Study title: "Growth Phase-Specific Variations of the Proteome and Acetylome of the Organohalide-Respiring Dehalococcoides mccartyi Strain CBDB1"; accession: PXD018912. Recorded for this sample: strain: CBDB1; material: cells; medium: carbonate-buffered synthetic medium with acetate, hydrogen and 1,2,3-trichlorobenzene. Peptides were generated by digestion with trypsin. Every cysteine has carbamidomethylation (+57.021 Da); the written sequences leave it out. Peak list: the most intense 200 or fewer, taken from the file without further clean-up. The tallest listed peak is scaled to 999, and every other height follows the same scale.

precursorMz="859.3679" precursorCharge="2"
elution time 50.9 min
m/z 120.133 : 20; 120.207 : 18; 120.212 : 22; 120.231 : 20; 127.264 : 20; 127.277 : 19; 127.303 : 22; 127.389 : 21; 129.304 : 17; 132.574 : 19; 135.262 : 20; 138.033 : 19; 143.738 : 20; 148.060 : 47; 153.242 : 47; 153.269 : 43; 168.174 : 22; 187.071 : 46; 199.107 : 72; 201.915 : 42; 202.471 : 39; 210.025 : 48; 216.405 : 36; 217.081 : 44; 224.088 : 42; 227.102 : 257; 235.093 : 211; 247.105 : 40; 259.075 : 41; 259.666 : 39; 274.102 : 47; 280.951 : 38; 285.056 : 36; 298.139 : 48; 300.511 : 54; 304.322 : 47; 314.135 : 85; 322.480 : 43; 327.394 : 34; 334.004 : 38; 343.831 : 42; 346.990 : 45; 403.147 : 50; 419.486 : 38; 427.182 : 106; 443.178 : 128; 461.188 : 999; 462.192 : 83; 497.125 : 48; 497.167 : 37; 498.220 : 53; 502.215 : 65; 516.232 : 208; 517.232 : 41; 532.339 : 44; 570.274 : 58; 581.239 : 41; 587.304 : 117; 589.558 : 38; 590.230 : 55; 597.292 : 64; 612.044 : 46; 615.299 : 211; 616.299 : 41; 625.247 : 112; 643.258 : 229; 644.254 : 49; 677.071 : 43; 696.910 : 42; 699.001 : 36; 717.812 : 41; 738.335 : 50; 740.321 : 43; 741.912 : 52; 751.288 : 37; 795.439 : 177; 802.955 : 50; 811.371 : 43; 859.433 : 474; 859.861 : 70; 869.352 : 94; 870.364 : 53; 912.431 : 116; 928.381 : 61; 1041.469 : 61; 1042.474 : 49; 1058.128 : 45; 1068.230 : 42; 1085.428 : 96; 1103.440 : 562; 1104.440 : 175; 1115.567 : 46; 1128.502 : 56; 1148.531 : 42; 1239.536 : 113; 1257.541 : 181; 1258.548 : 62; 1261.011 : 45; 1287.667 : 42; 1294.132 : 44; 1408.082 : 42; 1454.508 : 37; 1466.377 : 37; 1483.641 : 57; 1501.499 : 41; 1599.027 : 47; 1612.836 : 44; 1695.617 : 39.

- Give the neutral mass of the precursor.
  1716.721 Da. Working: subtract the proton mass 1.00728 from the m/z, then multiply by 2.

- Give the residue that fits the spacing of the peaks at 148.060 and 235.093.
  The match is serine (S): gap 87.033, residue mass 87.032.

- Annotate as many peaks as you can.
  461.188 y4, 1103.440 y10, 227.102 internal-PE, 643.258 internal-PEAESE, 235.093 y2, 615.299 b6, 1257.541 b12, 1104.440 y10 13C, 443.178 y4-H2O, 587.304 a6, 912.431 b9, 1239.536 b12-H2O, 427.182 internal-PEAE, 1085.428 y10-H2O, 314.135 internal-SEP, 462.192 y4 13C, 199.107 internal-PE-CO, 502.215 b5, 597.292 b6-H2O, 1258.548 b12 13C, 1041.469 b10, 1483.641 b14, 1128.502 b11, 590.230 y5, 403.147 internal-SGEE, 1042.474 b10 13C, 298.139 internal-PEA, 274.102 internal-SGE, 148.060 y1, 187.071 internal-GE, 217.081 y2-H2O, 616.299 b6 13C

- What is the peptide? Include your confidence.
  VSGEELPEAESEPESE [near certain, 99%]

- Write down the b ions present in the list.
  b5, b6, b9, b10, b11, b12 and b14.

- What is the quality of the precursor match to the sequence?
  Calc. m/z 859.3680, error -0.1 ppm.

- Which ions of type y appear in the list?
  y1, y2, y4, y5 and y10.